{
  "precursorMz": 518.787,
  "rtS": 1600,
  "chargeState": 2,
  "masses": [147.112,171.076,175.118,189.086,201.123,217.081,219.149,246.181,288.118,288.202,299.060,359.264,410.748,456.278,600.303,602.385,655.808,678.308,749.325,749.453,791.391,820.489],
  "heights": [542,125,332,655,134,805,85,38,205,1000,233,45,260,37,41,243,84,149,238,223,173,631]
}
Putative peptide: SEAFKDIVK 99%
Calculated monoisotopic mass: 1035.5601 Da | Share of listed intensity explained: 64% | Measured neutral mass: 1035.559 Da | Order not shown by the fragments: S1-E2, K5-D6
Explained peaks: y1 at 147.112; a2 at 189.086; b2 at 217.081; y2 at 246.181; b3 at 288.118; y3 at 359.264; y7(2+) at 410.748; y4-H2O at 456.278; y5 at 602.385; b6 at 678.308; y6 at 749.453; b7 at 791.391; y7 at 820.489

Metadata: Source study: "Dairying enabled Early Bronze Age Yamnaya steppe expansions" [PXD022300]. Experimental condition: organism: Homo sapiens; material: dental calculus (ancient). For digestion, trypsin was used. The peptides were measured on Q Exactive HF.